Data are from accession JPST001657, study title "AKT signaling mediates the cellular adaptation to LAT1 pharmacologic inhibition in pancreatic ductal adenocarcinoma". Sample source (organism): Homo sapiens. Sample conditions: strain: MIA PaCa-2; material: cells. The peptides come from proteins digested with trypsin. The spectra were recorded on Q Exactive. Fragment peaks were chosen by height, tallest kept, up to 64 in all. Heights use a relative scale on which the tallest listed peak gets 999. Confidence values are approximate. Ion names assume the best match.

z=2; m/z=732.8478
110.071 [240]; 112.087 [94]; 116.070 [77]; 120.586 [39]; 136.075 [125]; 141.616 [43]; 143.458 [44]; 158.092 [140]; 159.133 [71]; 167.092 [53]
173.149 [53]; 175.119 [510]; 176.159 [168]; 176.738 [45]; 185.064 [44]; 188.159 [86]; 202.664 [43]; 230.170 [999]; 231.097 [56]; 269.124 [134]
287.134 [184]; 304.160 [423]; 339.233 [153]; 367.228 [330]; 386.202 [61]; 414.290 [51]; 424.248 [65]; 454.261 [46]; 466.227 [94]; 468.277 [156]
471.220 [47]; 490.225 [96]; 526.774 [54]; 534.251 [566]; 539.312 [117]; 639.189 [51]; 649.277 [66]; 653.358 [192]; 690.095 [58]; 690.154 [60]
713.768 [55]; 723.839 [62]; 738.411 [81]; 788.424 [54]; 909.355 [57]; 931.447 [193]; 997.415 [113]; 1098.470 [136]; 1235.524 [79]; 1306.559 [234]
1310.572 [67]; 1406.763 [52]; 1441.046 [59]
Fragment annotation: 175.119 -> y1+ +R | 304.160 -> y2+ +E | 534.251 -> y4+ +TE | 649.277 -> y5+ +D | 997.415 -> y8+ +ANY | 1098.470 -> y9+ +T | 367.228 -> b1+ +(+229.16)-H | 468.277 -> b2+ +T | 539.312 -> b3+ +A | 653.358 -> b4+ +N | 931.447 -> b6+ +YD | 466.227 -> b6++ | 158.092 -> y1-NH3+ | 287.134 -> y2-NH3+ | 909.355 -> y7-NH3+ | 339.233 -> a1+ | 723.839 -> precursor-H2O++ | 231.097 -> internal-TE | 110.071 -> immonium H | 112.087 -> immonium R-NH3 | 136.075 -> immonium Y | 230.170 -> intact tag
Best hit: (+229.16)-HTANYDTEER [0.99]
Mods: a TMT 6/10/11-plex tag on the N-terminus | Elemental formula: C58[13C]4H94N17[15N]O23 | Precursor error: -2.3 ppm | Intensity explained: 70% | From protein: Protein SCAF11 (SCAF11, Q99590) | Taxon: Homo sapiens | Measured neutral mass: 1463.681 Da | Stretches of unproven order: T7-E8